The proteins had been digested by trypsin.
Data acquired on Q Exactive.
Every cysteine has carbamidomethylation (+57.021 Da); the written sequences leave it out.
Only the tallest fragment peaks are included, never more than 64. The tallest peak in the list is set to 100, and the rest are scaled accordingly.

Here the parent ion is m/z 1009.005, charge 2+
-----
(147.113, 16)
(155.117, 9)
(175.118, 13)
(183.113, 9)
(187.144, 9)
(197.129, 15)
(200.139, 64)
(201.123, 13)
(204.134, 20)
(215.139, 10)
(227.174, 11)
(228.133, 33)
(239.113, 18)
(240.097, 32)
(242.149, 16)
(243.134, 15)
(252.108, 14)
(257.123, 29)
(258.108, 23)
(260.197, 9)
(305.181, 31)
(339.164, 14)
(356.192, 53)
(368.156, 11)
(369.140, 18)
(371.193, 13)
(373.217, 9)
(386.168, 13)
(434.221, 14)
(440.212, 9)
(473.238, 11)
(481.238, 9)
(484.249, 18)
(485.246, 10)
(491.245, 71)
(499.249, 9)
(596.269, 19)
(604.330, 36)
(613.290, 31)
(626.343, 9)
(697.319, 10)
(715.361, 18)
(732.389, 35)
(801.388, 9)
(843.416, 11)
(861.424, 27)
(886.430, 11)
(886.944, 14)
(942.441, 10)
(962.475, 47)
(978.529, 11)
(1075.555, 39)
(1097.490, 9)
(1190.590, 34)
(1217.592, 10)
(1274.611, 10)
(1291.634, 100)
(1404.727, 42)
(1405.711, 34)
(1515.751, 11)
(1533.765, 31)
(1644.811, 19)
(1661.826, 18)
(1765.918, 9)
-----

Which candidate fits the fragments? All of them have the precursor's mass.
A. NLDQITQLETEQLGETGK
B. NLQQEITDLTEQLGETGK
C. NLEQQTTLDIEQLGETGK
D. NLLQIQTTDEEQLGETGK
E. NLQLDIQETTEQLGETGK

B

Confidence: very strong
Fragment ions:
m/z 147.113: y1 +K
m/z 204.134: y2 +G
m/z 305.181: y3 +T
m/z 434.221: y4 +E
m/z 491.245: y5 +G
m/z 604.330: y6 +L
m/z 732.389: y7 +Q
m/z 861.424: y8 +E
m/z 962.475: y9 +T
m/z 1075.555: y10 +L
m/z 1190.590: y11 +D
m/z 1291.634: y12 +T
m/z 1404.727: y13 +I
m/z 1533.765: y14 +E
m/z 1661.826: y15 +Q
m/z 228.133: b2 +NL
m/z 356.192: b3 +Q
m/z 484.249: b4 +Q
m/z 613.290: b5 +E
m/z 942.441: b8 +ITD
m/z 473.238: y5-H2O
m/z 715.361: y7-NH3
m/z 843.416: y8-H2O
m/z 1274.611: y12-NH3
m/z 1515.751: y14-H2O
m/z 1644.811: y15-NH3
m/z 886.430: y16-H2O²⁺
m/z 886.944: y16-NH3²⁺
m/z 339.164: b3-NH3
m/z 596.269: b5-NH3
m/z 200.139: a2
m/z 187.144: internal IT-CO
m/z 197.129: internal IT-H2O
m/z 215.139: internal IT
m/z 240.097: internal QE-H2O
m/z 242.149: internal LQ
m/z 243.134: internal EI
m/z 257.123: internal QQ
m/z 258.108: internal QE
m/z 368.156: internal QQE-H2O
m/z 371.193: internal QEI
m/z 386.168: internal QQE
m/z 499.249: internal LQQE